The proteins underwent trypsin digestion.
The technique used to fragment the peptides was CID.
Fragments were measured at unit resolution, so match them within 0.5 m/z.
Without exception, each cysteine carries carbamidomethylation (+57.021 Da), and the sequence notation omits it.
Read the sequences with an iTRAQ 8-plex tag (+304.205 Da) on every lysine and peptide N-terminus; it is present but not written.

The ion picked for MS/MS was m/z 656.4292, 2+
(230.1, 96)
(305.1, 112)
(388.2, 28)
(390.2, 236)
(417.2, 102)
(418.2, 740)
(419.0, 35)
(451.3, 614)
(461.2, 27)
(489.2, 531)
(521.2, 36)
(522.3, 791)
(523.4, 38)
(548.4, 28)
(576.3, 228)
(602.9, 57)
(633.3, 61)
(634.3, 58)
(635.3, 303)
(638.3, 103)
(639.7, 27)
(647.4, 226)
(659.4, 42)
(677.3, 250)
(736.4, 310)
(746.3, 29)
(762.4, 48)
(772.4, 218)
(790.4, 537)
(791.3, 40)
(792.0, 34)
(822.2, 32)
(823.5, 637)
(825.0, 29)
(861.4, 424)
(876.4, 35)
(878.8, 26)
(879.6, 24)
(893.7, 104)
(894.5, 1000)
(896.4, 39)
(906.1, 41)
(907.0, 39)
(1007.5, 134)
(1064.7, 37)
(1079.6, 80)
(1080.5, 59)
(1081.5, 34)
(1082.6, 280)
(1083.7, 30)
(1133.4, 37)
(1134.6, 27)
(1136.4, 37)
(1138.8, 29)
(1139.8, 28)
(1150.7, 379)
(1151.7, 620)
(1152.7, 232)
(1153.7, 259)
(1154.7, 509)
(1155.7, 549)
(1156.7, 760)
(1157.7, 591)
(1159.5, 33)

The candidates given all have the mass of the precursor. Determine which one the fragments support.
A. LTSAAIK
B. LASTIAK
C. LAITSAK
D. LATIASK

Selected: B, LASTIAK. Matched b and y ions per candidate: 6 for A, 12 for B, 9 for C and 6 for D.

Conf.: confident
Fragment matches:
* 451.3 = y1
* 522.3 = y2
* 635.3 = y3
* 736.4 = y4
* 823.5 = y5
* 894.5 = y6
* 418.2 = b1
* 489.2 = b2
* 576.3 = b3
* 677.3 = b4
* 790.4 = b5
* 861.4 = b6
* 659.4 = b4-H2O
* 772.4 = b5-H2O
* 390.2 = a1
* 461.2 = a2
* 548.4 = a3
* 762.4 = a5
* 647.4 = prec-H2O++
* 523.4 = y2 isotope
* 791.3 = b5 isotope